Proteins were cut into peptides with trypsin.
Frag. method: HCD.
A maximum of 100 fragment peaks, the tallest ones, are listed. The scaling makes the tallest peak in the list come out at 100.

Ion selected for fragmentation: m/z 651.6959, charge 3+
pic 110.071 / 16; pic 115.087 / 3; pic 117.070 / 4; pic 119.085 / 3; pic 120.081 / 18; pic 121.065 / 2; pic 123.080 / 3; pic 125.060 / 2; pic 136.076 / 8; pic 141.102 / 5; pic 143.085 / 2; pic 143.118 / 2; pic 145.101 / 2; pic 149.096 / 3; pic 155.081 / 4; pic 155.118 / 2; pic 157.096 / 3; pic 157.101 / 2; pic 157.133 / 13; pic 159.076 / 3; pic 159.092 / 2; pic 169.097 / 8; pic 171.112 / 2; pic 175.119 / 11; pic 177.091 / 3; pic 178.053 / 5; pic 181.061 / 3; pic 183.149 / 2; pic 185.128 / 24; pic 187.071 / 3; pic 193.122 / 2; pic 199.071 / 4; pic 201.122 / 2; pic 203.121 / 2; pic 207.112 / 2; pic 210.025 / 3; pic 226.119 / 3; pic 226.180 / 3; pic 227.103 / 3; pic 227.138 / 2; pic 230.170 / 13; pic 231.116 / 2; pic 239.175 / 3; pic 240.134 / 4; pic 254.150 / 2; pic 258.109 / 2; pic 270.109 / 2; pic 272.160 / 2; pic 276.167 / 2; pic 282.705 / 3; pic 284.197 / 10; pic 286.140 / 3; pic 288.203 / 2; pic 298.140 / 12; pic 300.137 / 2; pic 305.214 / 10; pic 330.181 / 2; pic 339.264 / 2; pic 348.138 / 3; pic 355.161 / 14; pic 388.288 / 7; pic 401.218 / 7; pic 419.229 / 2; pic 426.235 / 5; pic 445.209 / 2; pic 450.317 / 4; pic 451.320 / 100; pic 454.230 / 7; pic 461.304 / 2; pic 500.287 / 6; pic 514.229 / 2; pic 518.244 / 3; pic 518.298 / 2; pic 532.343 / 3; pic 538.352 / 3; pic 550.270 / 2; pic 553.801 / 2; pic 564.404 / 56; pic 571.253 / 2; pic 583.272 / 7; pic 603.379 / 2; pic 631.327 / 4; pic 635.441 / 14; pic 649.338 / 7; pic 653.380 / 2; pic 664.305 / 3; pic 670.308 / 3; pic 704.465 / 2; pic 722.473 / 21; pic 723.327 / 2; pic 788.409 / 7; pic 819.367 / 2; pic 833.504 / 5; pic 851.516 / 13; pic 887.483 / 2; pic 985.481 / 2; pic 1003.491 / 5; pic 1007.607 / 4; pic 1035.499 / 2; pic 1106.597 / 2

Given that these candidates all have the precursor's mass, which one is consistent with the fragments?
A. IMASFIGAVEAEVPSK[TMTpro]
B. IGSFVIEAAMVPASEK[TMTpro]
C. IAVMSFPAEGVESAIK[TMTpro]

The answer is C. Matched b and y ions by option: 3 for A, 2 for B and 11 for C.

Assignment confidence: 99%
Matched peaks:
- immonium F, 120.081
- internal-PA-CO, 141.102
- internal-AV-CO, 143.118
- internal-GV, 157.096
- a2, 157.133
- internal-SA, 159.076
- internal-PA, 169.097
- internal-AV, 171.112
- b2, 185.128
- internal-EG, 187.071
- internal-VM-CO, 203.121
- internal-VM, 231.116
- internal-SAI-H2O, 254.150
- internal-AEG, 258.109
- internal-SAI, 272.160
- y2++, 282.705
- b3, 284.197
- internal-EGV, 286.140
- internal-PAE, 298.140
- tag ion, 305.214
- internal-PAEG, 355.161
- internal-FPAE, 445.209
- y1, 451.320
- internal-PAEGV, 454.230
- y2, 564.404
- internal-PAEGVE, 583.272
- b6-H2O, 631.327
- y3, 635.441
- b6, 649.338
- y4-H2O, 704.465
- y4, 722.473
- y5-H2O, 833.504
- y5, 851.516
- b10-H2O, 985.481
- b10, 1003.491
- y7, 1007.607